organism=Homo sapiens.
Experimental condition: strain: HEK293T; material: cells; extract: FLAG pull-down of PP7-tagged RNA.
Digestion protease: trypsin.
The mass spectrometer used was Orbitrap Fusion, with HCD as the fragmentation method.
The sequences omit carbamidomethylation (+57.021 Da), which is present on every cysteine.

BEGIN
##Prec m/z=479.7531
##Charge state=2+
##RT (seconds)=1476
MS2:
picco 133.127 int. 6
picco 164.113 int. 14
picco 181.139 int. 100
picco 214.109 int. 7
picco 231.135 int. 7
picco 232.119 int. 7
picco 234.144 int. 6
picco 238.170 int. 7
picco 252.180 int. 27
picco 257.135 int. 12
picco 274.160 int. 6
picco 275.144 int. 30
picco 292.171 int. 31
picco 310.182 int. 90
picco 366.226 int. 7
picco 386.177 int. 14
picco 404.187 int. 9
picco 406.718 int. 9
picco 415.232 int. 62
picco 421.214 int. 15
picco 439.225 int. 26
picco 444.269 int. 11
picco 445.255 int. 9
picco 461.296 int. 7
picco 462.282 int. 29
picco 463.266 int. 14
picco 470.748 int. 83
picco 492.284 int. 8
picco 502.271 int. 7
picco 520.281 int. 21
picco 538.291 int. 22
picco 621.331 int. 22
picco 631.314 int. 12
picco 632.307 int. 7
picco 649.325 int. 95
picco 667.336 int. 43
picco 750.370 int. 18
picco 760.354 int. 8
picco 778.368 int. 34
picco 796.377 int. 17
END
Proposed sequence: ER(+6.02)EVEER(+6.02)
Chance of being right: 99%
Not ruled out: none close
Monoisotopic mass: 957.4918 Da; Bond coverage: 6 of 6; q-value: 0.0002; Protein: Eukaryotic translation initiation factor 4B (EIF4B, P23588); Protein positions: 373-379
Assigned peaks: 181.139 -> y1 | 310.182 -> y2 | 439.225 -> y3 | 538.291 -> y4 | 667.336 -> y5 | 415.232 -> y6^2+ | 292.171 -> b2 | 421.214 -> b3 | 520.281 -> b4 | 649.325 -> b5 | 778.368 -> b6 | 164.113 -> y1-17 | 406.718 -> y6-17^2+ | 274.160 -> b2-18 | 275.144 -> b2-17 | 404.187 -> b3-17 | 502.271 -> b4-18 | 631.314 -> b5-18 | 760.354 -> b6-18 | 492.284 -> a4 | 621.331 -> a5 | 750.370 -> a6 | 470.748 -> precursor-18^2+